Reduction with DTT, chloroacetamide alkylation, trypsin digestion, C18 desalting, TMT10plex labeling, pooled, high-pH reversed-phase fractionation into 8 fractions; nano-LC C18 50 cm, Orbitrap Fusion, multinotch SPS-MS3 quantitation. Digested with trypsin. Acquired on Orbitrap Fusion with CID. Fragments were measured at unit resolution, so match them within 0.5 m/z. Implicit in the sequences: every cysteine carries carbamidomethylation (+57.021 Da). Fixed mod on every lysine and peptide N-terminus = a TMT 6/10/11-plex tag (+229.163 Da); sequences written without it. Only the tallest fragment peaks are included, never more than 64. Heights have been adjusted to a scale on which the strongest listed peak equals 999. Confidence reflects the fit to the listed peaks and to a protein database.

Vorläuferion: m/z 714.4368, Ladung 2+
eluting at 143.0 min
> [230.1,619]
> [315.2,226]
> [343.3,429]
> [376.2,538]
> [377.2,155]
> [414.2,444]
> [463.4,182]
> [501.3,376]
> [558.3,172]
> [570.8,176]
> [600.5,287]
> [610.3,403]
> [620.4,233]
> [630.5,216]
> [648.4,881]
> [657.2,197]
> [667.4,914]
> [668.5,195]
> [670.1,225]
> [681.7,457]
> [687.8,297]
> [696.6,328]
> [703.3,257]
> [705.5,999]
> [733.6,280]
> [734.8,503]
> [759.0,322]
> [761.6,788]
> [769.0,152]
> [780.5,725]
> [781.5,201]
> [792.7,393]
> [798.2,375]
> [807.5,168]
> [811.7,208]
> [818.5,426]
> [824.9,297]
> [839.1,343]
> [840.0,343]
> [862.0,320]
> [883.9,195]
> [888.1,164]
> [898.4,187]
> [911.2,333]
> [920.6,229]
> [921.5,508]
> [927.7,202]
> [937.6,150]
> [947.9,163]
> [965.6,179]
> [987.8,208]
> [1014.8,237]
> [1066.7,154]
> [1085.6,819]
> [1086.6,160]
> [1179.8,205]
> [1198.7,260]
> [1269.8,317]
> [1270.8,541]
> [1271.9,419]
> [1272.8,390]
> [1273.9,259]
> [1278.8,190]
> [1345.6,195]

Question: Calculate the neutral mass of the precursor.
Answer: Evaluating 2 × (m/z − 1.00728) gives 1426.859 Da.

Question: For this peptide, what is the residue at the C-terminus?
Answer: Residue: lysine (K).

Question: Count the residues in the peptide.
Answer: It contains 9 residues.

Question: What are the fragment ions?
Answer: 376.2 is y1 +K | 463.4 is y2 +S | 610.3 is y3 +F | 667.4 is y4 +G | 780.5 is y5 +L | 927.7 is y6 +F | 1014.8 is y7 +S | 1085.6 is y8 +A | 343.3 is b1 +L | 414.2 is b2 +A | 501.3 is b3 +S | 648.4 is b4 +F | 761.6 is b5 +L | 818.5 is b6 +G | 965.6 is b7 +F | 630.5 is b4-H2O | 315.2 is a1 | 620.4 is a4 | 937.6 is a7 | 705.5 is p-H2O++ | 377.2 is y1 isotope | 668.5 is y4 isotope | 781.5 is y5 isotope | 1086.6 is y8 isotope

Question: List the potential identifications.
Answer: LASFLGFSK
Confidence: 0.99

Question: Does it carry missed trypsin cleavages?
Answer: No missed sites.

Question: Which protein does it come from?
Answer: Protein mono-ADP-ribosyltransferase PARP14 (PARP14, Q460N5), residues 1401 to 1409.